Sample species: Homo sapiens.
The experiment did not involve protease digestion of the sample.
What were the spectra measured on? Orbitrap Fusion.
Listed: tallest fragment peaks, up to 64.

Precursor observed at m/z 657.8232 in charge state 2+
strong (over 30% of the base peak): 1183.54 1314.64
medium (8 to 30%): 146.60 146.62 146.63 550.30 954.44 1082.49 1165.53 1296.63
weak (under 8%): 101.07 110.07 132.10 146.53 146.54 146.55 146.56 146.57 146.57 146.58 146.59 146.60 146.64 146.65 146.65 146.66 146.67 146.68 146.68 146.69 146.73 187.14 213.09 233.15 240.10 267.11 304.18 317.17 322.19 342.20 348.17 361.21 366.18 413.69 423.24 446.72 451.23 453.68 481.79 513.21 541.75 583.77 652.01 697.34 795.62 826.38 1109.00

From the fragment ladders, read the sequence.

The precursor sits at m/z 657.8232 with charge 2+, so the neutral mass is 1313.632 Da.

Beginning at water plus a proton (19.018), read the y ions from the C-terminus:
y1 132.10: +113.08 = L/I
y2 233.15: +101.05 = T
y3 361.21: +128.06 = Q
MH+ - last y ion: 953.43 = a gap (residues unknown)

Start at 1.007 (a proton) and follow the b series from the N-terminus:
b? 322.19: +321.18 = a gap (residues unknown)
b? 451.23: +129.04 = E
b? 550.30: +99.07 = V
b? 697.34: +147.04 = M(+15.99)
b? 826.38: +129.04 = E
b? 954.44: +128.06 = Q
b? 1082.49: +128.05 = Q
b? 1183.54: +101.05 = T
What remains between the final b ion and the whole peptide (MH+, less water)? 113.09 = L/I

That gives {321.18}EVM(+15.99)EQQTL; these steps do not settle the rest. Mass does not tell L from I, so L stands for either.

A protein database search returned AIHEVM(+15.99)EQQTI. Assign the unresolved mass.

- AIH: calculated 321.180, observed 321.18
The peptide's calculated mass is 1313.629 Da.

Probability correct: 0.99
Annotation: 132.10: y1, 233.15: y2, 361.21: y3, 322.19: b3, 451.23: b4, 550.30: b5, 697.34: b6, 826.38: b7, 413.69: b7^2+, 954.44: b8, 1082.49: b9, 541.75: b9^2+, 1183.54: b10, 304.18: b3-H2O, 1165.53: b10-H2O, 423.24: a4, 1314.64: prec, 348.17: int. HEV-H2O, 366.18: int. HEV, 513.21: int. HEVM(+15.99), 101.07: imm Q, 110.07: imm H